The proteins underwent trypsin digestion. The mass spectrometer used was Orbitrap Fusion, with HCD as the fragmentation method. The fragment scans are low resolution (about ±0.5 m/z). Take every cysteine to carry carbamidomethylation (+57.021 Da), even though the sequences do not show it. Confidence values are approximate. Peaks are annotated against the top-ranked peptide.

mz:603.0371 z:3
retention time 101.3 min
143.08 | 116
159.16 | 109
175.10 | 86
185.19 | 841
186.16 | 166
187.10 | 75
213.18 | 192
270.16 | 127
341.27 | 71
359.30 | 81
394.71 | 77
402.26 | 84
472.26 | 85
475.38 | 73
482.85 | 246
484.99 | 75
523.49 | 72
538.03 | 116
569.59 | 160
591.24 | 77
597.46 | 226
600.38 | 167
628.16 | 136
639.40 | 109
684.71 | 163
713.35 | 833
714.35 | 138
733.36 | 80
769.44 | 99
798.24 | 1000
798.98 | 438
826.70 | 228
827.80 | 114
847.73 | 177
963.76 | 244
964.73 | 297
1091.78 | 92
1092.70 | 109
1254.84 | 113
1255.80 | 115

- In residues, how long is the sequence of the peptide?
  16 residues long.

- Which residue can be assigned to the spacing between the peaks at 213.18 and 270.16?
  Peak-to-peak difference 56.98; matches glycine (G), residue mass 57.02.

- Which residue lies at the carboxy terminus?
  R, arginine.

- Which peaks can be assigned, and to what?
  y1 (175.10), a2 (185.19), b2 (213.18), b3 (270.16), y3-H2O (341.27), y3 (359.30), y4 (472.26), precursor-H2O+++ (597.46), y5 (600.38), y10++ (628.16), y11++ (684.71), y6 (713.35), y6 iso1 (714.35), y13++ (769.44), y14++ (798.24), y7 (826.70), y7 iso1 (827.80), y15++ (847.73), y8 (963.76), y9 (1091.78), y10 (1254.84)

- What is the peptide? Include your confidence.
  LVGLGLYQHLLQLALR [99%]

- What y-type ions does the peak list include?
  y1, y3, y4, y5, y6, y7, y8, y9, y10, y11, y13, y14 and y15.